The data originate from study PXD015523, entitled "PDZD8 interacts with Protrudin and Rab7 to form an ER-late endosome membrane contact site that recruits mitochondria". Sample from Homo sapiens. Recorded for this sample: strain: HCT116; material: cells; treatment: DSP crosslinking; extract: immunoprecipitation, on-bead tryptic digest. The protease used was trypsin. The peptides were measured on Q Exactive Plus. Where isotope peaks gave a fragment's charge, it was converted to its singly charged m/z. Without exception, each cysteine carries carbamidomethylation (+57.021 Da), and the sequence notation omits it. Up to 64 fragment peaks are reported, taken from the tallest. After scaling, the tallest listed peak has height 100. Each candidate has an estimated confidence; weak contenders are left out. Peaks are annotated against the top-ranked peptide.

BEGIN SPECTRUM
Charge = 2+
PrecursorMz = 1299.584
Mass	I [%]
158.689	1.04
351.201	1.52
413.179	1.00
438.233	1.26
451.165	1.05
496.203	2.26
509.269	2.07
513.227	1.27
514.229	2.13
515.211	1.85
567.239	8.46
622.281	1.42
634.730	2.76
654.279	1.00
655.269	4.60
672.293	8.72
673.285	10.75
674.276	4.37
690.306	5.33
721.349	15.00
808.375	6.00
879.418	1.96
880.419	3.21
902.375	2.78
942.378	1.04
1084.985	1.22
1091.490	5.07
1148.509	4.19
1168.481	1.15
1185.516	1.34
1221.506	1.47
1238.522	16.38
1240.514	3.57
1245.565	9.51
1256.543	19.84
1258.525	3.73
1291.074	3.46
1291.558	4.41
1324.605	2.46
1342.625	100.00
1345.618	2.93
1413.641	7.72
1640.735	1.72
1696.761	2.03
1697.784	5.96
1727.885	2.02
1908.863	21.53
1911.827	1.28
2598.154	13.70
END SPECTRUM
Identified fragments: 351.20 [y3], 413.18 [b5-H2O], 438.23 [y4], 496.20 [int. PDGPE], 509.27 [y5], 514.23 [b6-H2O], 515.21 [b6-NH3], 567.24 [int. PDGPEA], 672.29 [b8-H2O], 673.29 [b8-NH3], 690.31 [b8], 721.35 [y7], 808.38 [y8], 879.42 [y9], 902.38 [b10], 942.38 [b11-NH3], 1091.49 [y11], 1148.51 [y12], 1168.48 [b13-NH3], 1185.52 [b13], 1238.52 [b14-H2O], 1245.57 [y13], 1256.54 [b14], 1291.07 [precursor-NH3 2+], 1324.61 [y14-H2O], 1342.63 [y14], 1413.64 [y15], 1696.76 [y18], 1908.86 [y20], 2598.15 [precursor]
Peptide: SAASNTGTPDGPEAPPGPDASPDASFGK
Reliability: fairly high, 90%
Intensity explained: 85% | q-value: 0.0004 | Protein's organism: Homo sapiens | Precursor neutral mass: 2597.153 Da | Order not fixed by the main ion series: S1-T8, P9-D10, G11-E13, P18-D19, P22-D23, F26-K28